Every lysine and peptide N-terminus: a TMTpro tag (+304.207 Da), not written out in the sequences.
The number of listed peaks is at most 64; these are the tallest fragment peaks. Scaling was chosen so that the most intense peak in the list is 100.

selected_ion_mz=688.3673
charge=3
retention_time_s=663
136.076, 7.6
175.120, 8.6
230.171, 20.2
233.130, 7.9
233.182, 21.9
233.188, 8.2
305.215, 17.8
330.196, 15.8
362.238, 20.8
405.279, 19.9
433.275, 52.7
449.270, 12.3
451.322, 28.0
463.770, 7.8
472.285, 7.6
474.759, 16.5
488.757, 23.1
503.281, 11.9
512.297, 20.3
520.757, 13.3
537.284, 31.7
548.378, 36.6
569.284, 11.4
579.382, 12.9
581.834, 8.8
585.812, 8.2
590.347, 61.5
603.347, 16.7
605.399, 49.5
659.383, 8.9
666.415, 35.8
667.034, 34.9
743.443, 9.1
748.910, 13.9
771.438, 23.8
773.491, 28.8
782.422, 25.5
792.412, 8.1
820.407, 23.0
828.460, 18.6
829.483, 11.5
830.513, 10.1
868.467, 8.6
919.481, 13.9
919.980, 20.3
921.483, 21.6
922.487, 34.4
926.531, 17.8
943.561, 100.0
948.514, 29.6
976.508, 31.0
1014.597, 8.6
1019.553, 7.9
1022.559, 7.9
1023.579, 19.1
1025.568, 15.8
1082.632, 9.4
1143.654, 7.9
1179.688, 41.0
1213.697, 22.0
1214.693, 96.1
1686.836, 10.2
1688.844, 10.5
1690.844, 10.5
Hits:
* M[Oxidation]DSTEPPYSQKR (confidence 0.90)
Calculated mass: 2062.0650 Da | Error: +7.3 ppm | Backbone bonds with an ion: 4 of 11 | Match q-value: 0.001 | Source protein: Elongation factor 1-alpha 1 (Eef1a1, P10126) | Residues: 155-166 | Species: Mus musculus | Neutral mass: 2062.080 Da
Peak labels:
Y immonium	136.08
y1	175.12
intact tag	305.22
b2-CH4SO	503.28
y7-NH3++	581.83
y7++	590.35
p-CH4SO+++	667.03
y10++	748.91
b5-CH4SO	820.41
y6	1082.63
y7	1179.69

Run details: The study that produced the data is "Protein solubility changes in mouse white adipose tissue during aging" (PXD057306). Source species: Mus musculus. Experimental condition: run type: fraction series; material: white adipose tissue; fraction: basic pH reverse phase fraction 26. Proteolysis: trypsin. Spectra from Q Exactive HF, fragmentation method HCD.